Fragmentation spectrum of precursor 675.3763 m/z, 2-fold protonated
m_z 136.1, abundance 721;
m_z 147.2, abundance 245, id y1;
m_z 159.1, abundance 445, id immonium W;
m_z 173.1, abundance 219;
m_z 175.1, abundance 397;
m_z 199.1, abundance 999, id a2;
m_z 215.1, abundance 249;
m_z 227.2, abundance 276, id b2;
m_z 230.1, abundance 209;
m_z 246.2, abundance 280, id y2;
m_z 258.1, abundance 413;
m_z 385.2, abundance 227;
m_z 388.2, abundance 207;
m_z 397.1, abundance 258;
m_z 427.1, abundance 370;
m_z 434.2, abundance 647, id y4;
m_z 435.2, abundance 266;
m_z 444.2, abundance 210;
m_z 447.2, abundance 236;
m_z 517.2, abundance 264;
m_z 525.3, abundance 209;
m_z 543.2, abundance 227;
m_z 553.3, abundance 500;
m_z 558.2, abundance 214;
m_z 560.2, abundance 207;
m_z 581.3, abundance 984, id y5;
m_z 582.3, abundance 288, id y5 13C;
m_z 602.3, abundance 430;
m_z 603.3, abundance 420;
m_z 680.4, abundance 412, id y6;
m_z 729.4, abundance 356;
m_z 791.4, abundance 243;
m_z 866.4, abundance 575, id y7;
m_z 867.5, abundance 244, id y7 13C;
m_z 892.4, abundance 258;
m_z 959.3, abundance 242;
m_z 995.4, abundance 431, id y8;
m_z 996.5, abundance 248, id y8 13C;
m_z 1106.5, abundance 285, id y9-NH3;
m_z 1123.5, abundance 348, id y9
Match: LIQEWVFSTVK
Probability: 0.99
Mods: none | Protein: Alpha/beta hydrolase fold (Tery_2242, Q112V3) | Position in protein: 289-299 | Precursor neutral mass: 1348.738 Da

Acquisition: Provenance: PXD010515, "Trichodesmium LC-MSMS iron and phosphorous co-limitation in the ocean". organism=Trichodesmium erythraeum IMS101. Sample details: strain: IMS101. Digestion of the proteins employed trypsin. Spectra from Orbitrap Fusion. Expect fragment mass errors of up to 0.5 m/z.